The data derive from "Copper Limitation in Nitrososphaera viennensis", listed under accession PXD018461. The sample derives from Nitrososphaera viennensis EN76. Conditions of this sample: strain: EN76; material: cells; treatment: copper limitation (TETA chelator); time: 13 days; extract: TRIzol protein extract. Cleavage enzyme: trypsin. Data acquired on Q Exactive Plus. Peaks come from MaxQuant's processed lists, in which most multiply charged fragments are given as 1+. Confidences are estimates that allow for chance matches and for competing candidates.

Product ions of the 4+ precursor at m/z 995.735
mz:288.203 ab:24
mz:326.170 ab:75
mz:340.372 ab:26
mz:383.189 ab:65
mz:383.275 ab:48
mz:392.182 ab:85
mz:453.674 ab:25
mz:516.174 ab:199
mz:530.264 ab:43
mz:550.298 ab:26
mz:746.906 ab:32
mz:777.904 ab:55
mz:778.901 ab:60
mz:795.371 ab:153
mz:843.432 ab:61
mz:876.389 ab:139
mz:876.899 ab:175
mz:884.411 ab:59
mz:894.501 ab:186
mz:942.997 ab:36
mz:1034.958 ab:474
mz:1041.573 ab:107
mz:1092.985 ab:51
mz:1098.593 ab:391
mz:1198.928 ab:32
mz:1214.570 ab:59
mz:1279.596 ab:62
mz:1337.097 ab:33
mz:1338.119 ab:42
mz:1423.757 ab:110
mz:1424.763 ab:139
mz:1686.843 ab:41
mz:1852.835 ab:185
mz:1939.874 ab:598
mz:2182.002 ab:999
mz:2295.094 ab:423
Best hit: LLRPADLDFGPIDMMIIESTYSQNEQTPREQSER
Confidence: 0.90
Other candidates: -
Modifications: none
Molecular formula: C170H271N47O59S2
Calculated monoisotopic mass: 3978.9092 Da
Explained intensity: 77%
Bond coverage: 12 of 33
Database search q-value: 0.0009
Protein's organism: Nitrososphaera viennensis
Observed mass: 3978.911 Da
Residues whose order the peaks leave open: L1-R3, P4-D8, P11-D13, Y21-R34
Fragment assignments:
y18: 2182.00
y16: 1939.87
y17(2+): 1034.96
y19: 2295.09
b10: 1098.59
b8: 894.50
y15: 1852.84
y14(2+): 876.39
b13 isotope: 1424.76
b13: 1423.76
b9: 1041.57
int. PID: 326.17
int. GPID: 383.19
b15(2+): 843.43
y7-17: 884.41
b14(2+): 777.90
b3: 383.28